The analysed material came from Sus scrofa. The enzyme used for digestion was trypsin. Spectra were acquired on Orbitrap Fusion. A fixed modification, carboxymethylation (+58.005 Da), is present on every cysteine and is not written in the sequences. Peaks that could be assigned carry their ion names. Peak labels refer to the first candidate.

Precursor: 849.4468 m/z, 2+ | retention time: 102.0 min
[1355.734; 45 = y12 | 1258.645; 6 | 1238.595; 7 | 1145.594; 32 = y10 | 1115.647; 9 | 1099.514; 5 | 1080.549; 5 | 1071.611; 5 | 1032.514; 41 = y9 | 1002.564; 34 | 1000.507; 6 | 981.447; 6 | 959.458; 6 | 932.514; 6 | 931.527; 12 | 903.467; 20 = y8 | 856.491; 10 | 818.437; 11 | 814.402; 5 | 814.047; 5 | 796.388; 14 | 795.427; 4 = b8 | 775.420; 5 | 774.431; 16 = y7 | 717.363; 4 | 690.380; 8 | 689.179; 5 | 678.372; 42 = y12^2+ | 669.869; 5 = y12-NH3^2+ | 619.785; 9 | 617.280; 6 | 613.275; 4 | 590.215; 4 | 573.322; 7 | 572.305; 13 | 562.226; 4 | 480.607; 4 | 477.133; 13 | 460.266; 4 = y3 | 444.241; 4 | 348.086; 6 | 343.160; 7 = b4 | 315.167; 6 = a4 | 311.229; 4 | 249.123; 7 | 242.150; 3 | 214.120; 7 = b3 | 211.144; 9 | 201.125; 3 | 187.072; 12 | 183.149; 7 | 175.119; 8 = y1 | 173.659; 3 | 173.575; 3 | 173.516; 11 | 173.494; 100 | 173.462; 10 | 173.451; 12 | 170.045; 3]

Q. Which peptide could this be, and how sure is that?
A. GVGEPLLEEGSGLWVR
How sure: 99%

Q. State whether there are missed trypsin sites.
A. The peptide contains none.

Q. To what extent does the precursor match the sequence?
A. The calculated m/z equals 849.4465; accordingly, the error equals +0.4 ppm.

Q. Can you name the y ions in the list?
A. y1, y3, y7, y8, y9, y10 and y12.

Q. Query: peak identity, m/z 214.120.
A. It is b3 at m/z 214.120: the first 3 residues (GVG), charge 1+.